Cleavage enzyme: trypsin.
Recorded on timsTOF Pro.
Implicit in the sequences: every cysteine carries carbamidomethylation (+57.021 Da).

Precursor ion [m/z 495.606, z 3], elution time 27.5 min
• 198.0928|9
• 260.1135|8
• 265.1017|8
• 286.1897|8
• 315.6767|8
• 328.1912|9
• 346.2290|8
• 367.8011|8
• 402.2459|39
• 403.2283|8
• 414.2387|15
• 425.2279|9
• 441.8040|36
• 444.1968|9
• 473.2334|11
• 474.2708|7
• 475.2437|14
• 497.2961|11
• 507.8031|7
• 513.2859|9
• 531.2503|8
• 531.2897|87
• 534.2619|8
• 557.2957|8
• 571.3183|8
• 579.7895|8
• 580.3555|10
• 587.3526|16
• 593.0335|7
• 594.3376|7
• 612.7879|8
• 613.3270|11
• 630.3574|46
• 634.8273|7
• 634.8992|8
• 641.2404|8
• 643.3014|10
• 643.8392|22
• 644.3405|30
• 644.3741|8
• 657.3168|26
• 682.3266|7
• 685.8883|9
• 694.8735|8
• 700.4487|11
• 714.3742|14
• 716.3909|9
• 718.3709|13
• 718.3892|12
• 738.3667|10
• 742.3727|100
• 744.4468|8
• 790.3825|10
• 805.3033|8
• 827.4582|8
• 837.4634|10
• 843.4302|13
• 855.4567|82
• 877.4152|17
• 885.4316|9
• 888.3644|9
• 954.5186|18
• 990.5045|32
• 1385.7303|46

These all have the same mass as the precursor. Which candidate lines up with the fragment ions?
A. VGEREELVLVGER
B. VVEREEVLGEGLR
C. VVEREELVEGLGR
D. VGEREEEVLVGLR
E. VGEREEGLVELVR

Best fit: C
Number of matched b and y ions: 2 for A, 9 for B, 11 for C, 1 for D and 1 for E.

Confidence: almost certain, 99%
Peak identities: b6 742.3727, y5 531.2897, b7 855.4567, y6 630.3574, y12 1385.7303, y4 402.2459, y11^2+ isotope 644.3405, y11^2+ 643.8392, b8 954.5186, a6 714.3742, b5 613.3270, b3 328.1912, y5-18 513.2859, a7 827.4582, y6^2+ 315.6767, y11-18^2+ 634.8273